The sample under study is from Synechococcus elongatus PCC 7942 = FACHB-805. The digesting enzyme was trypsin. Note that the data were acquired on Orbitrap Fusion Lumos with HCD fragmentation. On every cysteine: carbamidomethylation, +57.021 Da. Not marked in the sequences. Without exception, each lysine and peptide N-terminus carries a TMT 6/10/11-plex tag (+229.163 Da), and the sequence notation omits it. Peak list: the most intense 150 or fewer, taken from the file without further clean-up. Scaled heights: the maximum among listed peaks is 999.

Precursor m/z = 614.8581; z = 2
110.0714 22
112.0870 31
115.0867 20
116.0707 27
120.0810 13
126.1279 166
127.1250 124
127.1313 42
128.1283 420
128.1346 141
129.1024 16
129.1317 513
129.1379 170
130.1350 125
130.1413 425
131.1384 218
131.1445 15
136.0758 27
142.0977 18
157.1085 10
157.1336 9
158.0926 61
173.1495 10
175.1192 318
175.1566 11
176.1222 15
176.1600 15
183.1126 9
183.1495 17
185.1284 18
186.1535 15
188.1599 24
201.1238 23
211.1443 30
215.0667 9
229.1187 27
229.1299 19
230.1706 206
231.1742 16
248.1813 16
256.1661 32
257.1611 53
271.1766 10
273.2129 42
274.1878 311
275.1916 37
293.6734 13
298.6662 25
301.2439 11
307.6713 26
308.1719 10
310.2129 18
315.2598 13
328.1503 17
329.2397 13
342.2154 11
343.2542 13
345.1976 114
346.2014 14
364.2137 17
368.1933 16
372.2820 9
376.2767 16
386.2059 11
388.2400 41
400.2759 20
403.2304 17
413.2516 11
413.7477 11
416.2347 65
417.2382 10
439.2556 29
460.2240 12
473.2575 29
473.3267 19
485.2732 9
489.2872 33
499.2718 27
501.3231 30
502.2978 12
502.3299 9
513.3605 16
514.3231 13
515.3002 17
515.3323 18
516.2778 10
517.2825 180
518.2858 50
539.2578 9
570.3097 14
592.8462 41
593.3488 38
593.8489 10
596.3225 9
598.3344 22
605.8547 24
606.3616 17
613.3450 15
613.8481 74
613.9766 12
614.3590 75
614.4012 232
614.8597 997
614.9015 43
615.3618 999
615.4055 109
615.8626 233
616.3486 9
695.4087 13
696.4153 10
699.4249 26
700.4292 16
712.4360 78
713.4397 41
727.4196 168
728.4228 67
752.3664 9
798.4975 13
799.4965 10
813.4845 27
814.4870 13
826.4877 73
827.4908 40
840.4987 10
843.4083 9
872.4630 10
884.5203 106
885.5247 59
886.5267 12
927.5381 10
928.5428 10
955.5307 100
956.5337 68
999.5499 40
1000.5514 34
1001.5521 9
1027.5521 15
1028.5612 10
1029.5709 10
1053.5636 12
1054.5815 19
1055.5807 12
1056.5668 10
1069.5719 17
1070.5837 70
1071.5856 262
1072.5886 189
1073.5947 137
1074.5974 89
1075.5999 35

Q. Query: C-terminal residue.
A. Residue: arginine (R).

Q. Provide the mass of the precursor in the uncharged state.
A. From (m/z − 1.00728) × 2 we get 1227.702 Da.

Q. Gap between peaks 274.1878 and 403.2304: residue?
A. The two peaks differ by 129.0426; this matches glutamate (E), residue mass 129.0426.

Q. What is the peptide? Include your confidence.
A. N[+0.9840]ATPLVEVR [99%]

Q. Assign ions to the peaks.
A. 112.0870 -> R-NH3 immonium; 126.1279 -> reporter ion; 127.1250 -> reporter ion; 127.1313 -> reporter ion; 128.1283 -> reporter ion; 128.1346 -> reporter ion; 129.1317 -> reporter ion; 129.1379 -> reporter ion; 130.1350 -> reporter ion; 130.1413 -> reporter ion; 131.1384 -> reporter ion; 131.1445 -> reporter ion; 157.1085 -> y1-H2O; 158.0926 -> y1-NH3; 175.1192 -> y1; 176.1222 -> y1 iso1; 183.1495 -> int. PL-CO; 201.1238 -> int. VE-CO; 211.1443 -> int. PL; 229.1187 -> int. VE; 230.1706 -> whole tag; 231.1742 -> whole tag iso1; 257.1611 -> y2-NH3; 274.1878 -> y2; 275.1916 -> y2 iso1; 310.2129 -> int. PLV; 345.1976 -> b1; 346.2014 -> b1 iso1; 386.2059 -> y3-NH3; 388.2400 -> a2; 403.2304 -> y3; 416.2347 -> b2; 417.2382 -> b2 iso1; 439.2556 -> int. PLVE; 485.2732 -> y4-NH3; 489.2872 -> a3; 499.2718 -> b3-H2O; 502.2978 -> y4; 517.2825 -> b3; 518.2858 -> b3 iso1; 596.3225 -> b4-H2O; 605.8547 -> parent-H2O 2+; 606.3616 -> parent-H2O 2+ iso1; 614.8597 -> parent 2+; 615.3618 -> parent 2+ iso1; 615.8626 -> parent 2+ iso2; 695.4087 -> y6-NH3; 696.4153 -> y6-NH3 iso1; 699.4249 -> a5; 700.4292 -> a5 iso1; 712.4360 -> y6; 713.4397 -> y6 iso1; 727.4196 -> b5; 728.4228 -> b5 iso1; 798.4975 -> a6; 799.4965 -> a6 iso1; 813.4845 -> y7; 814.4870 -> y7 iso1; 826.4877 -> b6; 827.4908 -> b6 iso1; 884.5203 -> y8; 885.5247 -> y8 iso1; 886.5267 -> y8 iso2; 927.5381 -> a7; 928.5428 -> a7 iso1; 955.5307 -> b7; 956.5337 -> b7 iso1

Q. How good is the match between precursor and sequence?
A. The theoretical m/z is 614.8586, which gives an error of -0.8 ppm.

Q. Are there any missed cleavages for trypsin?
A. No.